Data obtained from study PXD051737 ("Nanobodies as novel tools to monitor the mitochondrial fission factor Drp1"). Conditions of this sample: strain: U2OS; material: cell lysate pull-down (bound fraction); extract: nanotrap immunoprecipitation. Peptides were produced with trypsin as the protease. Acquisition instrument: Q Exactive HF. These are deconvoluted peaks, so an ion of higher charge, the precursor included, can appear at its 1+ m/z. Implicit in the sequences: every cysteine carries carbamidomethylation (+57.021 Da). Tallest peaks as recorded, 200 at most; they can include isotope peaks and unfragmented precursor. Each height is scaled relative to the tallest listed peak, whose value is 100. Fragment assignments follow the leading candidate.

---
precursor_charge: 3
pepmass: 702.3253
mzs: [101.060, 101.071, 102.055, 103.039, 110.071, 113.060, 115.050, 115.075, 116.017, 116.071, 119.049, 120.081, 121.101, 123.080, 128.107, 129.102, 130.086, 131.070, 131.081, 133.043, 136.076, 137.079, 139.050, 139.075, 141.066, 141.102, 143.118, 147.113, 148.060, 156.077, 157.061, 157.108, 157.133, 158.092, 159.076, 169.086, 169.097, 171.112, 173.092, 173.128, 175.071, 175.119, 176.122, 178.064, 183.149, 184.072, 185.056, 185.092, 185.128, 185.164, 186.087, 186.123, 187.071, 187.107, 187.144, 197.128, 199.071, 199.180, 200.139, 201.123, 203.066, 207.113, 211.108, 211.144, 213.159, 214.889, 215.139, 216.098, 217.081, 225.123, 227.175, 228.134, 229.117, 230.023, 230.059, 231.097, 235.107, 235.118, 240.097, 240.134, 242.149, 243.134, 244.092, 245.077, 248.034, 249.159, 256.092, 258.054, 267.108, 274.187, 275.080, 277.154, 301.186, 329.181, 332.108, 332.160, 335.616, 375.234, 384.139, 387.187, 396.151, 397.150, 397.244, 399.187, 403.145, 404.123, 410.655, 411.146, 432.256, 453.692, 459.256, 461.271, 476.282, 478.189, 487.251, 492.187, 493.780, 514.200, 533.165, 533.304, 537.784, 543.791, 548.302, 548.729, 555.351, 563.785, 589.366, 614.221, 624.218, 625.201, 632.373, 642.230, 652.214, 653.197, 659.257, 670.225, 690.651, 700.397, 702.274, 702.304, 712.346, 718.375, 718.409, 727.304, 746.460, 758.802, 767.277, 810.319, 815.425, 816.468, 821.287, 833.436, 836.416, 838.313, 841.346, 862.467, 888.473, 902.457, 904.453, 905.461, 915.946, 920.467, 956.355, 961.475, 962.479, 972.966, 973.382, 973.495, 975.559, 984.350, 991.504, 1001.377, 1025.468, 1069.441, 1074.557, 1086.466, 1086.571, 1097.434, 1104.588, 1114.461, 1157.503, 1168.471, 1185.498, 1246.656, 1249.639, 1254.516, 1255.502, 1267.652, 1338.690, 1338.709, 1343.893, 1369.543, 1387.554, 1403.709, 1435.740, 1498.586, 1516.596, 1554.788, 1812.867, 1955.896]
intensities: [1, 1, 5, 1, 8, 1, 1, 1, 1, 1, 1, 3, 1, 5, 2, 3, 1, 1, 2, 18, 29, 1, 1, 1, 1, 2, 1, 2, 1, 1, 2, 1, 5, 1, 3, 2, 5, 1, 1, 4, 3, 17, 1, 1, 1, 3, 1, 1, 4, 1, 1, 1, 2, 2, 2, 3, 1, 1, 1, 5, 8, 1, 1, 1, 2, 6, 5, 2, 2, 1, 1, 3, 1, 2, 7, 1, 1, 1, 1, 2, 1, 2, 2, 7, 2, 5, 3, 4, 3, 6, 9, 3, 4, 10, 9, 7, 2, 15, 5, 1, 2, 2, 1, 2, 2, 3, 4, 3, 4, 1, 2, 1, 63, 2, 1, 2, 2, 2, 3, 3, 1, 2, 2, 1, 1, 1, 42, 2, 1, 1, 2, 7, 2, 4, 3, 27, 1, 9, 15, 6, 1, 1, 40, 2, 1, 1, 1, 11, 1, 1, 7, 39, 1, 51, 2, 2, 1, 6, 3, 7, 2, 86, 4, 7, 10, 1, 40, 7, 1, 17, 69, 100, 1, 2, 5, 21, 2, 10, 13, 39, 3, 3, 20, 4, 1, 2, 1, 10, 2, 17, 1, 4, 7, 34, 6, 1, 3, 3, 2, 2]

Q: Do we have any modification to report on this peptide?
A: Nope.

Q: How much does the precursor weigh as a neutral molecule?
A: Take the m/z, subtract 1.00728, multiply what remains by 3, and you get 2103.954 Da.

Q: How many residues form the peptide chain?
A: The peptide has 18 residues.

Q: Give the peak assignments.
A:
ion	m/z
y1	175.119
y2	274.187
y3	375.234
y4	476.282
y5	589.366
y6	718.409
y7	833.436
y8	920.467
y9	991.504
y10	1104.588
y11	1267.652
y12	1338.690
y13	1435.740
y13++	718.375
y16++	915.946
y17++	972.966
b2	275.080
b3	404.123
b4	533.165
b5	670.225
b5++	335.616
b6	767.277
b6++	384.139
b7	838.313
b8	1001.377
b9	1114.461
b10	1185.498
b12	1387.554
b13	1516.596
b13++	758.802
y1-H2O	157.108
y1-NH3	158.092
y4-NH3	459.256
y6-H2O	700.397
y7-H2O	815.425
y8-H2O	902.457
y9-H2O	973.495
y9-H2O++	487.251
y10-H2O	1086.571
y10-H2O++	543.791
y11-H2O	1249.639
y14-H2O	1554.788
y16-H2O	1812.867
b2-NH3	258.054
b5-H2O	652.214
b5-NH3	653.197
b7-NH3	821.287
b7-H2O++	410.655
b7-NH3++	411.146
b8-NH3	984.350
b8-H2O++	492.187
b9-NH3	1097.434
b9-H2O++	548.729
b10-NH3	1168.471
b11-H2O	1254.516
b11-NH3	1255.502
b12-H2O	1369.543
b13-H2O	1498.586
a1	133.043
a5	642.230
a7	810.319
a8	973.382
a9	1086.466
a10	1157.503
internal-AS-CO	131.081
internal-AS-H2O	141.066
internal-PA-CO	141.102
internal-LA-CO	157.133
internal-AS	159.076
internal-PA	169.097
internal-TV-CO	173.128
internal-SD-CO	175.071
internal-SD-H2O	185.056
internal-LA	185.128
internal-IT-CO	187.144
internal-IT-H2O	197.128
internal-TV	201.123
internal-SD	203.066
internal-AY-CO	207.113
internal-IT	215.139
internal-NE-CO	216.098
internal-DE-CO	217.081
internal-EI-H2O	225.123
internal-AY	235.107
internal-HP	235.118
internal-EI	243.134
internal-NE	244.092
internal-DE	245.077
internal-YL-CO	249.159
internal-EH	267.108
internal-YL	277.154
internal-SDE	332.108
internal-PAY	332.160
internal-LASD	387.187
internal-EEH	396.151
internal-ASDE	403.145
Imm-E	102.055
Imm-H	110.071
Imm-Y	136.076
Imm-Y M+1	137.079
y1 M+1	176.122

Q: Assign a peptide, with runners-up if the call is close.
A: CNEEHPAYLASDEITTVR
Estimated confidence: confident

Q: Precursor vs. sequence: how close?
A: The calculated m/z is 702.3250, so the error is +0.4 ppm.

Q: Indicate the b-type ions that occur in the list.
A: b2, b3, b4, b5, b6, b7, b8, b9, b10, b12 and b13.

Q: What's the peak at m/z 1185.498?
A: The m/z 1185.498 peak is b10, meaning the first 10 residues (CNEEHPAYLA), charge 1+.